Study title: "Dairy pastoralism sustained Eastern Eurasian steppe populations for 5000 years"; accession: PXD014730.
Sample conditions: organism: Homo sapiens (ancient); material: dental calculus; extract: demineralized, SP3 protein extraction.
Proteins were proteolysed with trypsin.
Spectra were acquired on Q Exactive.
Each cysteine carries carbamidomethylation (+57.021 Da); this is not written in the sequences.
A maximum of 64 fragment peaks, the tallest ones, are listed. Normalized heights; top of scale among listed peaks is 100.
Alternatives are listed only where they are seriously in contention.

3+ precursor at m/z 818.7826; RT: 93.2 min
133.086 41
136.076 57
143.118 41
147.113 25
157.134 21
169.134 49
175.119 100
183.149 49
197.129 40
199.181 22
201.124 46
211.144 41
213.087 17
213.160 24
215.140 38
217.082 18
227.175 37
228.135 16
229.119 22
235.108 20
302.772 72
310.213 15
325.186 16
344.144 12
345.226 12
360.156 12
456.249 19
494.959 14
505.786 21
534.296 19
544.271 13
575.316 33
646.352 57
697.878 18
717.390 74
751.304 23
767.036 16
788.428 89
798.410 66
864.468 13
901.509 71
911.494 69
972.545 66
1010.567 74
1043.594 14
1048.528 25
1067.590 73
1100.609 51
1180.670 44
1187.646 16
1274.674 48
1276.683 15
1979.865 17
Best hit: RAAAEEGLLVGISSGAALAAASELAR
Reliability: very high
Calculated monoisotopic mass: 2453.3238 Da; Explained intensity: 60%; Backbone bonds with an ion: 15 of 25; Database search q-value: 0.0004; Residues the ladder does not order: R1-L8, S22-A25
Marked peaks:
- y1, 175.119
- y5, 575.316
- y6, 646.352
- y7, 717.390
- y8, 788.428
- y9, 901.509
- y10, 972.545
- y11, 1043.594
- y12, 1100.609
- y13, 1187.646
- y14, 1274.674
- b8, 798.410
- b9, 911.494
- b9²⁺, 456.249
- b10, 1010.567
- b10²⁺, 505.786
- b11, 1067.590
- b11²⁺, 534.296
- b12, 1180.670
- internal LL-CO, 199.181
- internal IS, 201.124
- internal LV, 213.160
- internal SE, 217.082
- internal LL, 227.175